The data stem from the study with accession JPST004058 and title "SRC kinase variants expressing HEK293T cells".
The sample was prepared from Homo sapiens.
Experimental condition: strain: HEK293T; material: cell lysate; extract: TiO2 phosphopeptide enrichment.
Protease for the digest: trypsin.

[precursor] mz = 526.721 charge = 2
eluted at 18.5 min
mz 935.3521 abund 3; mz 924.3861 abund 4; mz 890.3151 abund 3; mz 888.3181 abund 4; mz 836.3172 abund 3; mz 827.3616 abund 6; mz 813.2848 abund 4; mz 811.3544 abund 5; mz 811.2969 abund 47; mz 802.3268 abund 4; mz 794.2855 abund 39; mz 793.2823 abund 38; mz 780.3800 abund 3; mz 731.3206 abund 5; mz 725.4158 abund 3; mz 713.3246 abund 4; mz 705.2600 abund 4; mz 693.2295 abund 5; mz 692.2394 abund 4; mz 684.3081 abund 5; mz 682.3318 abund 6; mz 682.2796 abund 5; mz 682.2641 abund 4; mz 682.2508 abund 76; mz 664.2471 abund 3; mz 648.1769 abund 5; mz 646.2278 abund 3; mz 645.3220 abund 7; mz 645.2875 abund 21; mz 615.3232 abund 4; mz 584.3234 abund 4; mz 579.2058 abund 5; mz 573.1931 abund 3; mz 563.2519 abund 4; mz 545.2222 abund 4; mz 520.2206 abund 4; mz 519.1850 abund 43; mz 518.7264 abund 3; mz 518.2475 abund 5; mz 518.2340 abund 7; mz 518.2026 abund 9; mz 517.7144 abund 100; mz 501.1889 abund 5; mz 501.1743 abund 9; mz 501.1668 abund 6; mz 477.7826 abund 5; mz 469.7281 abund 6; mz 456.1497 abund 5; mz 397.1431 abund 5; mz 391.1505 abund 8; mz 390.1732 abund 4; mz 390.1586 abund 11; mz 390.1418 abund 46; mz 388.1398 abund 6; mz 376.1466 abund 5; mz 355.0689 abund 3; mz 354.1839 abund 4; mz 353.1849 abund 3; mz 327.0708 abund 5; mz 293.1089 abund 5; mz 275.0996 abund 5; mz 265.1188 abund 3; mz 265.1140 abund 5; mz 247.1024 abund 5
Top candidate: QIEYEY[Phospho]K
Conf.: confident, 99%
Runners-up: -
Theoretical neutral mass: 1051.4263 Da | Matched intensity: 66% | Cleavages seen: 5 of 6 | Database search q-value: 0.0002 | Protein match: Lamin-B1 (LMNB1, P20700) | Location: 235-241 | Neutral mass: 1051.427 Da
Fragment ions:
b3-H2O	353.1849
y2	390.1418
y5-H2O(2+)	397.1431
y3-H2O	501.1743
p-H2O(2+)	517.7144
p-NH3(2+)	518.2026
y3	519.1850
b5-H2O	645.2875
y4-H2O	664.2471
y4	682.2508
y5-H2O	793.2823
y5-H2O isotope	794.2855
y5	811.2969
b6-H2O	888.3181
y6	924.3861